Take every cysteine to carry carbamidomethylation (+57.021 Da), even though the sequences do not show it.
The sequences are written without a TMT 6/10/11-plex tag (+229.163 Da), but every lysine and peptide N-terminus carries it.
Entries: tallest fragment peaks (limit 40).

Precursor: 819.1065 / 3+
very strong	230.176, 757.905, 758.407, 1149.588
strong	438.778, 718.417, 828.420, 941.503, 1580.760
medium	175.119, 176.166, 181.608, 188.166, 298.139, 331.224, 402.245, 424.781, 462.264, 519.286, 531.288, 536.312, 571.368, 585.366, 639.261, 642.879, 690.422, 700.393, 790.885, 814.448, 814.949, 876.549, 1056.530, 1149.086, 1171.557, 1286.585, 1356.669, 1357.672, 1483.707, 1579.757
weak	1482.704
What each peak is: y1+ 175.119, y3+ 402.245, y4+ 531.288, y7+ 828.420, y8+ 941.503, y9+ 1056.530, y10+ 1171.557, y11+ 1286.585, y13+ 1482.704, y14+ 1579.757, b1+ 331.224, b2+ 462.264, b3+ 519.286, b4+ 876.549, b4++ 438.778, b7++ 585.366, b8++ 642.879, b9++ 700.393, b10++ 757.905, b11++ 814.448, PAE internal 298.139, PPVDDD internal 639.261, b10++ M+1 758.407, b11++ M+1 814.949, y13+ M+1 1483.707, y14+ M+1 1580.760
Rank 1: TMGKPPVDDDIPAEEQVR, 0.99
PTMs: only the fixed ones | Explained intensity: 67% | Bonds covered: 13 of 17 | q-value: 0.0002 | Protein match: Phosphoglycolate phosphatase (gph, P58422) | Neutral mass: 2454.298 Da | Residues whose order the peaks leave open: P6-V7, P12-E14, Q16-V17

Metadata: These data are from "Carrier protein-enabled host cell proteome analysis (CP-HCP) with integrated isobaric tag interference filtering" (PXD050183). Sample from Escherichia coli. Recorded for this sample: strain: DH5-alpha; material: cell lysate digest; medium: LB broth. Digested with trypsin. Spectra from Orbitrap Fusion, fragmentation method HCD.